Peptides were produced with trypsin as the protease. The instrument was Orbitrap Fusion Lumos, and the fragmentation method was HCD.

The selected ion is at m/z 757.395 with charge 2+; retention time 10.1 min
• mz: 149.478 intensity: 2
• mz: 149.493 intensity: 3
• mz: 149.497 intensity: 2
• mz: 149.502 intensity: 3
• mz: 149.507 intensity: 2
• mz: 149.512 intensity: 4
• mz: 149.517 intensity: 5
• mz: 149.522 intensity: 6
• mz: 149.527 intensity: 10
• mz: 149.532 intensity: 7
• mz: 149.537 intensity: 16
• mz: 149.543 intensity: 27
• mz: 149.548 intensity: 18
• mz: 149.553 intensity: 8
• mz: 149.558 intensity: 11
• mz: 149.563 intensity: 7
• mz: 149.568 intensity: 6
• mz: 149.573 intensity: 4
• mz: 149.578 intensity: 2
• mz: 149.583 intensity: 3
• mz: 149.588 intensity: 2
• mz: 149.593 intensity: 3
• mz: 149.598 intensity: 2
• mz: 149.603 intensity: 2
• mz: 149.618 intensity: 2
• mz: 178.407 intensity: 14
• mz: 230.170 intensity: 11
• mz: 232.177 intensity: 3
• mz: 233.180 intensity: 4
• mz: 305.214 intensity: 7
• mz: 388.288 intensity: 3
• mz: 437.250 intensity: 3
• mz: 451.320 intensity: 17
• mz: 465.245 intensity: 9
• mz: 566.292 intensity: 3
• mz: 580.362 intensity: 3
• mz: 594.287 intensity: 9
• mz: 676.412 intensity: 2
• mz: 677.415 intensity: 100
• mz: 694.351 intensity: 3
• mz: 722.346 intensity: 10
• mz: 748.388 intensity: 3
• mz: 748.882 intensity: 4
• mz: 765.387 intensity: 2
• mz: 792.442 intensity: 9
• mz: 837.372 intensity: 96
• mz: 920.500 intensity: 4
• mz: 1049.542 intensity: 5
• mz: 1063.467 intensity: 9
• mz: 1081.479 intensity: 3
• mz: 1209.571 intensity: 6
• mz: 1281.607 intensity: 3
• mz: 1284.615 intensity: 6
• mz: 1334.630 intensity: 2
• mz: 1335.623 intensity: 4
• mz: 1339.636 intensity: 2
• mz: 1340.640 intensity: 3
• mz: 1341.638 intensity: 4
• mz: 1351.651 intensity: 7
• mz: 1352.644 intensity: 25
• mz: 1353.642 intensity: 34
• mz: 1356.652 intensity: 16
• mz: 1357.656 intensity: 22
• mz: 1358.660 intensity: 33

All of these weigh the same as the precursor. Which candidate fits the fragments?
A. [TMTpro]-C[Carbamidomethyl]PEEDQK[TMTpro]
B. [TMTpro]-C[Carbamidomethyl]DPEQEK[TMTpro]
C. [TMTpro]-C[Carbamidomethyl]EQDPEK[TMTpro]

Select C ([TMTpro]-C[Carbamidomethyl]EQDPEK[TMTpro]). In terms of matched b and y ions, the counts are 4 for A, 5 for B and 11 for C.

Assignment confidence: 99%
Peak assignments:
677.415,y3+
837.372,b4+
451.320,y1+
722.346,b3+
594.287,b2+
792.442,y4+
465.245,b1+
1063.467,b6+
305.214,intact tag
1049.542,y6+
920.500,y5+
748.882,p-NH3++
748.388,p-H2O++
566.292,a2+
580.362,y2+
694.351,a3+
437.250,a1+